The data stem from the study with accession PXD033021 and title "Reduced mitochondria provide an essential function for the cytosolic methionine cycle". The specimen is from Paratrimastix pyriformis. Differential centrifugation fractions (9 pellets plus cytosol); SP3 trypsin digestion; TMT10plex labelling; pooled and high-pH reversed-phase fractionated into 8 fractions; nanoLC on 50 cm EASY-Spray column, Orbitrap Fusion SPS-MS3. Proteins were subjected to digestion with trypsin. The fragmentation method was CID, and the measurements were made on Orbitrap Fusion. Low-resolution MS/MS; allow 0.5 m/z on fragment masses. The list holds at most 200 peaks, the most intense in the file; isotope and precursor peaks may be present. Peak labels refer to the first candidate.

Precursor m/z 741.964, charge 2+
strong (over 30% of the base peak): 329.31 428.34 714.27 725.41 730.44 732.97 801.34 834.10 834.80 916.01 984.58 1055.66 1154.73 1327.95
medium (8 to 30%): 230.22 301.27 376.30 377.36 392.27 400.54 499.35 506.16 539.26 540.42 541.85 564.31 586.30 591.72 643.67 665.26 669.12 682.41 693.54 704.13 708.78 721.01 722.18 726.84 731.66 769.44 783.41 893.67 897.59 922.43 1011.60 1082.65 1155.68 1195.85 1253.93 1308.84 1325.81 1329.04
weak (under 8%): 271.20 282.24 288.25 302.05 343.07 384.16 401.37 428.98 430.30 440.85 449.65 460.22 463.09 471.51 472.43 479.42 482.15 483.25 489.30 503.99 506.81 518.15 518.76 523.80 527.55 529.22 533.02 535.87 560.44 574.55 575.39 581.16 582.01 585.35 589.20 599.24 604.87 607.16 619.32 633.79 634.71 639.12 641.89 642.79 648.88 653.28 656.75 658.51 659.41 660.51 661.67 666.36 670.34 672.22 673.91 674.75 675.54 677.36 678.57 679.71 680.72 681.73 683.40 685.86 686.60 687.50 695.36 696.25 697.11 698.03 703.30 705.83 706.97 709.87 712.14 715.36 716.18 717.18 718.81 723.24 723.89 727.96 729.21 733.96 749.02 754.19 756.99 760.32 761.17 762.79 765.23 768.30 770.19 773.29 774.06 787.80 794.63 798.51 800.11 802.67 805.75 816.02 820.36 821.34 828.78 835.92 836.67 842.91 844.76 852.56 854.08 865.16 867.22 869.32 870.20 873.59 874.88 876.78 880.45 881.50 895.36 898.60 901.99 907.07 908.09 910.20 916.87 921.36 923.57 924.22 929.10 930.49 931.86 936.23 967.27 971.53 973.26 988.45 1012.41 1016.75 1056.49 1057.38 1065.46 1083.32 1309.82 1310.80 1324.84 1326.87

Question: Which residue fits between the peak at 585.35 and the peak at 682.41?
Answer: The match is proline (P): gap 97.06, residue mass 97.05.

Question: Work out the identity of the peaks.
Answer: y2 = 288.25 | y5 = 585.35 | y6 = 682.41 | y7 = 769.44 | y8 = 897.59 | y9 = 984.58 | y10 = 1055.66 | y11 = 1154.73 | b1 = 329.31 | b2 = 428.34 | b3 = 499.35 | b4 = 586.30 | b5 = 714.27 | b6 = 801.34 | b8 = 1011.60 | b9 = 1082.65 | b10 = 1195.85 | b11 = 1308.84 | y2-NH3 = 271.20 | y7-H2O²⁺ = 376.30 | b6-H2O = 783.41 | a1 = 301.27 | precursor-H2O²⁺ = 732.97 | y6 isotope = 683.40 | b5 isotope = 715.36 | b8 isotope = 1012.41 | y10 isotope = 1056.49 | y11 isotope = 1155.68 | b11 isotope = 1309.82

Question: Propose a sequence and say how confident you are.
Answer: {"(+229.16)-VVASQSPLALLR": 0.99}

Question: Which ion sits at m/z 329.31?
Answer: mz=329.31; ion=b1; description=the first residue (V), charge 1+

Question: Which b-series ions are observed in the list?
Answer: b1, b2, b3, b4, b5, b6, b8, b9, b10 and b11.